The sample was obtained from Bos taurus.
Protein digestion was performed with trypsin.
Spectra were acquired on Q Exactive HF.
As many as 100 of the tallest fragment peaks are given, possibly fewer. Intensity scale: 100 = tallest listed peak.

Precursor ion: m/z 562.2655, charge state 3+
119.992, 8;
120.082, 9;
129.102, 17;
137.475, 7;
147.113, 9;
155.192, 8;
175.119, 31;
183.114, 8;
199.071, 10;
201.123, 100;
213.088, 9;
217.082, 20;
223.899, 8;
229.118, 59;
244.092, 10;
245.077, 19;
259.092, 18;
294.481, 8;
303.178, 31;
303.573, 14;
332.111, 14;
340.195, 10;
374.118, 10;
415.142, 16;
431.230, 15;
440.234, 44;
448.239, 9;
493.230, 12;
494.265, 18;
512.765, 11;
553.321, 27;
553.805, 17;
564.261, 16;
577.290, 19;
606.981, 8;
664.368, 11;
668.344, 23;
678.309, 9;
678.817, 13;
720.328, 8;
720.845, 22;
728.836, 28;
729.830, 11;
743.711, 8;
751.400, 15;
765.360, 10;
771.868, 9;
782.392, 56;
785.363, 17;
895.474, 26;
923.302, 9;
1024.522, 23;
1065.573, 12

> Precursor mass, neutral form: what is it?
Neutral mass: 1683.775 Da; formula: (m/z − 1.00728) × 3.

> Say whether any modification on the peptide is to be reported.
No reportable modification.

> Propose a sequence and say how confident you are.
* VETSDEEINDLHQR (0.99)

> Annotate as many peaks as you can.
175.12 [y1]; 201.12 [a2]; 217.08 [internal-DE-CO]; 229.12 [b2]; 245.08 [internal-DE]; 259.09 [internal-EE]; 303.18 [y2]; 332.11 [internal-SDE]; 374.12 [internal-DEE]; 440.23 [y3]; 448.24 [y7++]; 512.77 [y8++]; 553.32 [y4]; 577.29 [y9++]; 668.34 [y5]; 678.31 [y11++]; 678.82 [y11++ isotope]; 720.33 [y12-NH3++]; 728.84 [y12++]; 765.36 [y6-NH3]; 782.39 [y6]; 895.47 [y7]; 1024.52 [y8]